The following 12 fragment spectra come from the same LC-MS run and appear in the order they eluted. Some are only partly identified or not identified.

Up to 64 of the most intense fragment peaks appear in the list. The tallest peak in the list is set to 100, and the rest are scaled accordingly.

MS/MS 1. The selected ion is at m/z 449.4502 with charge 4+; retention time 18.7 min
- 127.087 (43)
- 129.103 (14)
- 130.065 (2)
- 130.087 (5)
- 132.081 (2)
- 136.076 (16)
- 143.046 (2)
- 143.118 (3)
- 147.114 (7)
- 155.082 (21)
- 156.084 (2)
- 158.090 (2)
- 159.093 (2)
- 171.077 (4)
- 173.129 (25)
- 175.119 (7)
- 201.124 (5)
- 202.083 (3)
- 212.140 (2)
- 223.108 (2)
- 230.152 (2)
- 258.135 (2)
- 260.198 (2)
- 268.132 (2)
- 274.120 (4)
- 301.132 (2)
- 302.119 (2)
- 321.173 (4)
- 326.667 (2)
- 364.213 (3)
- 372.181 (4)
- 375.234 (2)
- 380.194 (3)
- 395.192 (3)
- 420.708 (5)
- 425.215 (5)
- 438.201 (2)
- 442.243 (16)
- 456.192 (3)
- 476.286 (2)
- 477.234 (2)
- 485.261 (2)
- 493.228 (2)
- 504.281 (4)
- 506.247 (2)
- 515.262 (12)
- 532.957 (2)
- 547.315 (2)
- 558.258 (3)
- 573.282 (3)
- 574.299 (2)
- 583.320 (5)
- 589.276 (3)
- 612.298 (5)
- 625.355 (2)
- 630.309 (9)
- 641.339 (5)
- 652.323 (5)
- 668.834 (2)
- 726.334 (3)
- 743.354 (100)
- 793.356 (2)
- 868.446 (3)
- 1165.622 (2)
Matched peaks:
y1 +R	175.119
y4 +PQD	515.262
y4 2+	258.135
y5 +H	652.323
y5 2+	326.667
y6 2+ +H	395.192
y8 2+ +YY	558.258
b2 +DW	302.119
y1-NH3	158.090
a2	274.120
imm(Y)	136.076
imm(W)	159.093
What it could be:
1. DWQSYYYHHPQDR (90%)
Mods: none

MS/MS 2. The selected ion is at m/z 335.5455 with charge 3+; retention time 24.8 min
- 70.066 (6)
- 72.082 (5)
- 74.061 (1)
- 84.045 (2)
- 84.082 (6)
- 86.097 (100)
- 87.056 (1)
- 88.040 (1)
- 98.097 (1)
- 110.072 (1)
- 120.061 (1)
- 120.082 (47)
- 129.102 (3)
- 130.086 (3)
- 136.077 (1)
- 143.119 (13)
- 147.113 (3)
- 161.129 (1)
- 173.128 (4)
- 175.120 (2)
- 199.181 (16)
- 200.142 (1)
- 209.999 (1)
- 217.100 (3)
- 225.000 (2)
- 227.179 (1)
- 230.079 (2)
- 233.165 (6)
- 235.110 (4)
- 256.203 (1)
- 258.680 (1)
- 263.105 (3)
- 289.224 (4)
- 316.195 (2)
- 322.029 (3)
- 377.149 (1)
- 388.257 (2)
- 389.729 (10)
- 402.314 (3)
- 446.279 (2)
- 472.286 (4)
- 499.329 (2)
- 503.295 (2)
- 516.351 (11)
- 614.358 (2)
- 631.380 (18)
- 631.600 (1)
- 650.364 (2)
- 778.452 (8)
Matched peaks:
y1 +K	147.113
y1 2+	74.061
y5	650.364
y6 +K	778.452
y6 2+	389.729
y7 2+ +I	446.279
b2 +II	227.179
b5 +KEF	631.380
b5 2+	316.195
y1-H2O	129.102
y1-NH3	130.086
b5-NH3	614.358
a2	199.181
imm(E-H2O)	84.045
imm(K-NH3)	84.082
imm(L/I)	86.097
imm(N)	87.056
imm(F)	120.082
What it could be:
1. IIKEFINK (50%)
2. IIKFLNEK (5%)
3. anything else (45%)
Another sequence also explains some of the peaks.

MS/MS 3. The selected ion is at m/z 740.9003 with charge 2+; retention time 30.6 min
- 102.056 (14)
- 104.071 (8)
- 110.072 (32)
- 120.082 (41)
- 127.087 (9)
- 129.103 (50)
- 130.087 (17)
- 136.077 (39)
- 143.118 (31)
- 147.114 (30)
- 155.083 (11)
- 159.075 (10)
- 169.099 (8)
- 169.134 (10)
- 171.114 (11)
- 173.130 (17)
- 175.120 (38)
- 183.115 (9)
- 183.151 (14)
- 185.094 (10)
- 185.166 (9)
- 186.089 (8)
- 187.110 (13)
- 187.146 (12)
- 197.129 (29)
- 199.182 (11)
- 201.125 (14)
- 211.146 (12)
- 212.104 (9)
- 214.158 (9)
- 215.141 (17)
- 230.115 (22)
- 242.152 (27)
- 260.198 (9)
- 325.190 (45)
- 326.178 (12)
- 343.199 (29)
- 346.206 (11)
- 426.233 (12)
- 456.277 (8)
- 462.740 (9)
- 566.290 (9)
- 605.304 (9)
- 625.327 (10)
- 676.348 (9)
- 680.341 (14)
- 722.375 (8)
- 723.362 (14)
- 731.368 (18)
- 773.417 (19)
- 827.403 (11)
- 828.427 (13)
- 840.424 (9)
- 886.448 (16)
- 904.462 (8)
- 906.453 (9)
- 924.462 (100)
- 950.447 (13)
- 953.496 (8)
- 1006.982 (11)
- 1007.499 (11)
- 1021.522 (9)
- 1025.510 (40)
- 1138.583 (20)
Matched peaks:
y1 +K	147.114
y4 +AGA	346.206
y6 +GY	566.290
y7 +N	680.341
y8 +F	827.403
y9 +P	924.462
y9 2+	462.740
y10 +T	1025.510
y11 +L	1138.583
b2 +IT	215.141
b3 +Q	343.199
b4 +L	456.277
y1-H2O	129.103
y1-NH3	130.087
y2-NH3	201.125
y10-H2O	1007.499
b2-H2O	197.129
b3-H2O	325.190
a2	187.146
int TQ-H2O	212.104
int QL-CO	214.158
int TQ	230.115
int QL	242.152
imm(F)	120.082
imm(Y)	136.077
What it could be:
1. ITQLTPFNGYAGAK (99%)
Mods: none

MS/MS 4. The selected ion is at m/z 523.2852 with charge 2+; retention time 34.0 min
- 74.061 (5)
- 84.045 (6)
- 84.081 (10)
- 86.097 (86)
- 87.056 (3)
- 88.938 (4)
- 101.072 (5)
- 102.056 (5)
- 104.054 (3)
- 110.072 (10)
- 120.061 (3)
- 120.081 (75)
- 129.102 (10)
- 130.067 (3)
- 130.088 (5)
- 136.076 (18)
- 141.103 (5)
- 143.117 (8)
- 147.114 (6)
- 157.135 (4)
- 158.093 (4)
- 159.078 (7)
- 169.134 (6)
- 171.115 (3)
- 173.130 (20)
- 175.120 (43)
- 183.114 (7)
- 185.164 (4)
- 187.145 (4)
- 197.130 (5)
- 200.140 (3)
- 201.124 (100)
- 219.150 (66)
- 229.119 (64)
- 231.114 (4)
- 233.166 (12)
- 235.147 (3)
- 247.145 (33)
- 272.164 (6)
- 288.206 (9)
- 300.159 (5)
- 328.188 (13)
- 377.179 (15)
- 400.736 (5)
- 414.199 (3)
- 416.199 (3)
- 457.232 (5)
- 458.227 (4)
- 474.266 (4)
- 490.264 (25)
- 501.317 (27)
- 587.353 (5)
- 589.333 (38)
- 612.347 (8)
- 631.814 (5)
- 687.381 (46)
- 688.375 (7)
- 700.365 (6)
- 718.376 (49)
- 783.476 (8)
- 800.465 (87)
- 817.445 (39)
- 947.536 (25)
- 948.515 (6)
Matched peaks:
y1 +R	175.120
y3 +SD	377.179
y4 +L	490.264
y5 +V	589.333
y6 +E	718.376
y7 +V	817.445
b2 +DI	229.119
b3 +V	328.188
b4 +E	457.232
y1-NH3	158.093
y6-H2O	700.365
a2	201.124
imm(E-H2O)	84.045
imm(L/I)	86.097
imm(E)	102.056
What it could be:
1. DIVEVLSDR (99%)
Mods: none

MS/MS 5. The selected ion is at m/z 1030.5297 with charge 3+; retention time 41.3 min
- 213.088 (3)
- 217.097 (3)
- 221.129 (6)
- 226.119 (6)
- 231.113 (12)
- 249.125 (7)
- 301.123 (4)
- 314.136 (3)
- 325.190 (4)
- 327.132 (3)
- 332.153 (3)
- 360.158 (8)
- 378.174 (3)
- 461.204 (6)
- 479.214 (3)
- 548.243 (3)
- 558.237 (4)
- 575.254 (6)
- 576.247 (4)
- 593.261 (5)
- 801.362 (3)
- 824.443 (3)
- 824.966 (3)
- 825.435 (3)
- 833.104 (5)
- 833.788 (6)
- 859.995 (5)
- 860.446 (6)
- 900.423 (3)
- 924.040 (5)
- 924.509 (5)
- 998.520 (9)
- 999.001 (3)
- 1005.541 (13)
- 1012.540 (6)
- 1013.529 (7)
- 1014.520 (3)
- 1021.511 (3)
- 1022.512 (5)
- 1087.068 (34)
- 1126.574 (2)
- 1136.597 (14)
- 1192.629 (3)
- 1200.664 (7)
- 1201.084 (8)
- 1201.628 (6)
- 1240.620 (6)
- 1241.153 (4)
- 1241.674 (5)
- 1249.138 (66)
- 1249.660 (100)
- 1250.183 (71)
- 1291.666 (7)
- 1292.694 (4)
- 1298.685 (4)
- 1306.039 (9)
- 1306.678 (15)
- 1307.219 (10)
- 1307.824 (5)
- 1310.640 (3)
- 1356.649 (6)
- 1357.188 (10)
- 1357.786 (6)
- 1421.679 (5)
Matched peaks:
y11	1291.666
y14 2+ +SLR	824.443
y17 2+ +YQA	1005.541
y18 2+ +Y	1087.068
y19 2+ +V	1136.597
y21 2+ +PQ	1249.138
b2 +FT	249.125
b4 +ET	479.214
b5 +N	593.261
y9-NH3	1014.520
y21-NH3 2+	1240.620
b2-H2O	231.113
b3-H2O	360.158
b4-H2O	461.204
b5-H2O	575.254
b8-NH3	900.423
a2	221.129
int PQV	325.190
What it could be:
1. FTETNPQVYYQASLRPYGVTVYHSLR (90%)
Mods: none

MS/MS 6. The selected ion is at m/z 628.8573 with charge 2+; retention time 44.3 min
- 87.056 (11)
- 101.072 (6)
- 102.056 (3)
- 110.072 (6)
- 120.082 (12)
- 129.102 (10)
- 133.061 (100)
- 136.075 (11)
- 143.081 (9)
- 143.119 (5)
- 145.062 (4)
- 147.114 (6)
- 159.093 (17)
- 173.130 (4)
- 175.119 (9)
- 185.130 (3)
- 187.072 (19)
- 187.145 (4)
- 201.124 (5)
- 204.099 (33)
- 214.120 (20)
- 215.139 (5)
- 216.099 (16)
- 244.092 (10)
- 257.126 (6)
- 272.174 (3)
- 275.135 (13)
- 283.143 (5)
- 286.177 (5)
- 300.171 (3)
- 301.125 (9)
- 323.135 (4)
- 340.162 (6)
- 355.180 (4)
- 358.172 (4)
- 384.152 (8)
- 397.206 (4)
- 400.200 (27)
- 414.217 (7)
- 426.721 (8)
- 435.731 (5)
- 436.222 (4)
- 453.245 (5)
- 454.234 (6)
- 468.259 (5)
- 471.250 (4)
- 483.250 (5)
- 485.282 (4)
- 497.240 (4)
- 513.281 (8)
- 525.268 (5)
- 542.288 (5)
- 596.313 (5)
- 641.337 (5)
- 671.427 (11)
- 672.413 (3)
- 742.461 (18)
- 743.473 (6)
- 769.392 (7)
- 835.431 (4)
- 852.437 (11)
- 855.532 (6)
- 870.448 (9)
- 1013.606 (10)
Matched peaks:
y1 +K	147.114
b6	453.245
y1-H2O	129.102
a2	143.119
What it could be:
1. AVAPGGATRLTDK (60%)
2. anything else (40%)

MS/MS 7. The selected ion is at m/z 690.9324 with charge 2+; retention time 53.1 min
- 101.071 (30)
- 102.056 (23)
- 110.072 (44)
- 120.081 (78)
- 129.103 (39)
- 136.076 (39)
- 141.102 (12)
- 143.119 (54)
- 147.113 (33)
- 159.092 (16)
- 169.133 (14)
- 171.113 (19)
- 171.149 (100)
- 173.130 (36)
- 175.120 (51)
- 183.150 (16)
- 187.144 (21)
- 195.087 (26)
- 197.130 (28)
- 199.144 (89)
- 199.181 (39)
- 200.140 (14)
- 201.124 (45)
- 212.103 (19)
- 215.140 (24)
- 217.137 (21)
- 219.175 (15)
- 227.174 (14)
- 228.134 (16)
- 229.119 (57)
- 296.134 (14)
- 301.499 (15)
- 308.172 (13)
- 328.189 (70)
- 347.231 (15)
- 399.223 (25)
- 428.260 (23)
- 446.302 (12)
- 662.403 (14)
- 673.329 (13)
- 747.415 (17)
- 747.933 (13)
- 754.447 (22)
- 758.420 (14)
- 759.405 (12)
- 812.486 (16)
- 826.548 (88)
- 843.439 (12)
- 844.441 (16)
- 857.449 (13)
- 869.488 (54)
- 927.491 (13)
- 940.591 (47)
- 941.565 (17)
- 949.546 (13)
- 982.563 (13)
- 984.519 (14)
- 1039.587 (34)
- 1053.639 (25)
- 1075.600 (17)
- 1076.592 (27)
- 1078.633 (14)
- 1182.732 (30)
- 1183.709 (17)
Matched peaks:
y1 +K	147.113
y3 +TV	347.231
y4 +V	446.302
y8	826.548
y9 +N	940.591
y11 +EI	1182.732
b2 +VV	199.144
b3 +E	328.189
y1-H2O	129.103
a2	171.149
imm(E)	102.056
What it could be:
1. VVEINPGLLVTVK (99%)
Mods: none

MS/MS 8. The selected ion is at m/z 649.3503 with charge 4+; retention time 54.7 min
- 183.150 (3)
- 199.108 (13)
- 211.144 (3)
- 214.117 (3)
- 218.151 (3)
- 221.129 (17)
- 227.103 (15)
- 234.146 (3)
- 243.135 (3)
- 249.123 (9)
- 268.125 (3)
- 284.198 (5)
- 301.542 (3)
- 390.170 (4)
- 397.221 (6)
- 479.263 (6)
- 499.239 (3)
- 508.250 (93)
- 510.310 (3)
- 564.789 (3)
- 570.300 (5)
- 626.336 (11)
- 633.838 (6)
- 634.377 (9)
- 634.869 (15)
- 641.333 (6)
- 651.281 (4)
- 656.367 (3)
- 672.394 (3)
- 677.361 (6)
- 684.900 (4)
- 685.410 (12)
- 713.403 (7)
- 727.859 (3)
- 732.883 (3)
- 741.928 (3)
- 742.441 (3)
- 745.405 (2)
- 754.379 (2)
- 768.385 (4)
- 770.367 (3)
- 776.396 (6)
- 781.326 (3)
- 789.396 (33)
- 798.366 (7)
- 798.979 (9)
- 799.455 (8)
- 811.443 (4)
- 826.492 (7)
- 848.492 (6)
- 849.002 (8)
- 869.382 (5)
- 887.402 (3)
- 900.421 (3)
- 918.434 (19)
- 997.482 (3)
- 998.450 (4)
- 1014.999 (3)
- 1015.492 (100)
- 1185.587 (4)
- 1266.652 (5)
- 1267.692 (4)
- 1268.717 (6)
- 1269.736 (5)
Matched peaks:
y2 +SK	234.146
y6	656.367
y7 +G	713.403
y8 +L	826.492
y12	1266.652
y12 2+	633.838
y13 2+ +S	677.361
y15 2+ +PT	776.396
b5	672.394
What it could be:
1. FKPLWIEEPTSPDDILGHATISK (90%)
Mods: none
Likely also present: LGIPEYFNFAK (2+, m/z 649.85): y2 218.151, b3 284.198, y4 479.263, y5 626.336, y6 789.396, y7 918.434, y8 1015.492

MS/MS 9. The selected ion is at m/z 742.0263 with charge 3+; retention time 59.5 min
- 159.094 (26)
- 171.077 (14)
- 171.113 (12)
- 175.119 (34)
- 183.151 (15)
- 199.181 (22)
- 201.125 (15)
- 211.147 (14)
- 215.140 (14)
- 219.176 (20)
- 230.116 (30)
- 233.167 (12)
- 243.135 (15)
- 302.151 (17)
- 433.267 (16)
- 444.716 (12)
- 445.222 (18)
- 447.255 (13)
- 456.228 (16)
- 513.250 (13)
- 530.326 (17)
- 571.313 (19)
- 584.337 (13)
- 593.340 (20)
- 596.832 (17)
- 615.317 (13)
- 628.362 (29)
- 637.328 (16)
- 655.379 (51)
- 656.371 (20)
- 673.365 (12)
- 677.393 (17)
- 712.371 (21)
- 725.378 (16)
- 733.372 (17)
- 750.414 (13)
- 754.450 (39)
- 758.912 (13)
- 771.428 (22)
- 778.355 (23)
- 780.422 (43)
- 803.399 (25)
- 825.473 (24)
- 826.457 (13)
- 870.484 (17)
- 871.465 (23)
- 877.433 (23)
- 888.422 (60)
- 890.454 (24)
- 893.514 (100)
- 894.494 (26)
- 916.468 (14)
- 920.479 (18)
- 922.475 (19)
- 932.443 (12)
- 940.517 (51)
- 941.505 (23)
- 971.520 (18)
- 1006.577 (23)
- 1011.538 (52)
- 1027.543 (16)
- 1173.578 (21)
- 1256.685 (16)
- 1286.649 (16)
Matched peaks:
y1 +R	175.119
y7	888.422
y7 2+	444.716
y10 +VSV	1173.578
imm(W)	159.094
What it could be:
1. GEFLESDSVSVSVPWDDSLR (60%)
2. anything else (40%)

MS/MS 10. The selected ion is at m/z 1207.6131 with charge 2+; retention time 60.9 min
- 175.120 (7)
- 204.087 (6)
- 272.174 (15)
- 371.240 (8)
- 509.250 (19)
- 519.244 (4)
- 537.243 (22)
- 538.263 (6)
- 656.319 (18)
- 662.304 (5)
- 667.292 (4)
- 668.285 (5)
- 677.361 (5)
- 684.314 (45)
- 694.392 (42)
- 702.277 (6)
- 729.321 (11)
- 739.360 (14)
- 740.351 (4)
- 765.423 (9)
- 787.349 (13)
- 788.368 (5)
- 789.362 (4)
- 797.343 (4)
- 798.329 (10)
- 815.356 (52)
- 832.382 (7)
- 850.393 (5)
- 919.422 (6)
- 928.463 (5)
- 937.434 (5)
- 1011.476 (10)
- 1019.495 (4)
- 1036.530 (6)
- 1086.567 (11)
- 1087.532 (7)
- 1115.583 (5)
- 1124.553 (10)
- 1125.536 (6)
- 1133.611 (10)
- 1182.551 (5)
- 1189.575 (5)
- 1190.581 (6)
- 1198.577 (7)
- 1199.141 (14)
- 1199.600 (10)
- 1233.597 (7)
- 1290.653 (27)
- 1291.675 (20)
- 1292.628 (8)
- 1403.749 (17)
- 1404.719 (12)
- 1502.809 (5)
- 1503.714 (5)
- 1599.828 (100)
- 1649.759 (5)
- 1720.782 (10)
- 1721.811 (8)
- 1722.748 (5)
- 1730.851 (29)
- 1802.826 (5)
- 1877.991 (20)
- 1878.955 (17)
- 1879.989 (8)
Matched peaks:
y1 +R	175.120
y2 +P	272.174
y3 +V	371.240
y6 +PPE	694.392
y7 +A	765.423
y10 +GTY	1086.567
y12 +GF	1290.653
y13 +L	1403.749
y14 +V	1502.809
y15 +P	1599.828
y17 +FM	1877.991
y19 2+ +GH	1036.530
b5	537.243
b6 +F	684.314
b7 +M	815.356
b9 +PV	1011.476
b10 +L	1124.553
b15	1649.759
b16 +A	1720.782
y6-NH3	677.361
b6-NH3	667.292
b7-H2O	797.343
b7-NH3	798.329
b12-NH3 2+	656.319
a5	509.250
precursor-H2O 2+	1198.577
What it could be:
1. LNDGHFMPVLGFGTYAPPEVPR (99%)
Mods: none

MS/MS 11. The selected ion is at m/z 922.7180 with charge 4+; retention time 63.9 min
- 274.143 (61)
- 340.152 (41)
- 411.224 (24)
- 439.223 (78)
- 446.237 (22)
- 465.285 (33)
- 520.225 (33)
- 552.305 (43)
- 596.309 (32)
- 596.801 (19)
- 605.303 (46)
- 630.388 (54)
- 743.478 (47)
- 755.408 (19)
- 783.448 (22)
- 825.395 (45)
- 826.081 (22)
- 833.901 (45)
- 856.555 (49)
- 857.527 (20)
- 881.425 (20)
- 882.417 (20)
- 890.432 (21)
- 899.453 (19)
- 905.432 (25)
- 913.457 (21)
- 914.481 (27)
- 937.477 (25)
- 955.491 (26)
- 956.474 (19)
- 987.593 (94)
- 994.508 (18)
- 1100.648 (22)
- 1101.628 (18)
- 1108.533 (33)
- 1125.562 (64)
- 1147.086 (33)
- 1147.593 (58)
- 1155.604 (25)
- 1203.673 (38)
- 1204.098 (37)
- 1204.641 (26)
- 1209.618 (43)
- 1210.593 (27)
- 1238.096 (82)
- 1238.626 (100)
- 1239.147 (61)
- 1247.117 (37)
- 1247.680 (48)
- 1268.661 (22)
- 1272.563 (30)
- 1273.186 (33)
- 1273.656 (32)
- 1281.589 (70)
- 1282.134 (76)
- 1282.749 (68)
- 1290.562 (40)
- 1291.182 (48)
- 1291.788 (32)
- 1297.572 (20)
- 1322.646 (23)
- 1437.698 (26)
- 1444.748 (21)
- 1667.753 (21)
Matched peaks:
y7	755.408
y9 +EA	955.491
y11 +TV	1155.604
y17 2+	899.453
y21 2+	1125.562
y25 2+	1273.656
b3 +(pyro)-QVE	340.152
b4 +V	439.223
b5 +I	552.305
y9-H2O	937.477
y17-H2O 2+	890.432
a4	411.224
What it could be:
1. (pyro)-QVEVIVDTGAM(ox)APGAPQVQAEEAELTVEAGHTATLR (90%)
Mods: cyclisation to pyroglutamate on the N-terminus and oxidation on M11

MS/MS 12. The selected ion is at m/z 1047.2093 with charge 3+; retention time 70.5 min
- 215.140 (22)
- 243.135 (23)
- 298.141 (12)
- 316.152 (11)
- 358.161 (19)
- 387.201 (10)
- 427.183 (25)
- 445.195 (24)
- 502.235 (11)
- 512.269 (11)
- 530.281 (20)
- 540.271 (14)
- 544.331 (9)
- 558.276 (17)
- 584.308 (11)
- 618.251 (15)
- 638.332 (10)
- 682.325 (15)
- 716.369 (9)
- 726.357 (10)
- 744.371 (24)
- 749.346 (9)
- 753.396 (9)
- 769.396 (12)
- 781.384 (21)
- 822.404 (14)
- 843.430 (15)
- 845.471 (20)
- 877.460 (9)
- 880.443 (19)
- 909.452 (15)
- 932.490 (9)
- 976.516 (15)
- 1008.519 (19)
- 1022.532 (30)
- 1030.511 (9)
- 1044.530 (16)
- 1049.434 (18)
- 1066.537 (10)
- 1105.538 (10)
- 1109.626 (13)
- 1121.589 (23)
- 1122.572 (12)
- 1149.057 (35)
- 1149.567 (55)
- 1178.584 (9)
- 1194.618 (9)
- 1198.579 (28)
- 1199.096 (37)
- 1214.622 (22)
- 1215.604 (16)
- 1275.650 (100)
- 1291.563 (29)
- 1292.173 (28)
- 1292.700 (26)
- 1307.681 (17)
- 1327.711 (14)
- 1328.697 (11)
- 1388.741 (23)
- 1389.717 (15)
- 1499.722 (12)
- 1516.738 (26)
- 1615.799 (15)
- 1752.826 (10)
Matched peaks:
y8	845.471
y9 +M	976.516
y11 +MA	1178.584
y12 +P	1275.650
y12 2+	638.332
y13 +L	1388.741
b2 +LE	243.135
b3 +D	358.161
b4 +S	445.195
b5 +L	558.276
b6 +W	744.371
b7 +V	843.430
b21 2+	1198.579
y10-NH3	1030.511
y17-NH3 2+	932.490
b4-H2O	427.183
b5-H2O	540.271
b6-H2O	726.357
a2	215.140
a5	530.281
a6	716.369
int DSL-H2O	298.141
int DSL	316.152
int DSLW	502.235
What it could be:
1. LEDSLWVSLTDQHVQLPMAMTAENLAVK (90%)
Mods: none

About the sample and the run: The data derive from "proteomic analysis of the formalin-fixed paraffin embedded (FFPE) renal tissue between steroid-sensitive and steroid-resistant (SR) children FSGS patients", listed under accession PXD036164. The origin of the sample is Homo sapiens. Recorded for this sample: material: kidney biopsy, formalin-fixed paraffin-embedded; clinical group: focal segmental glomerulosclerosis (children). Proteins were cut into peptides with trypsin. Fragmentation: HCD; instrument: Q Exactive HF.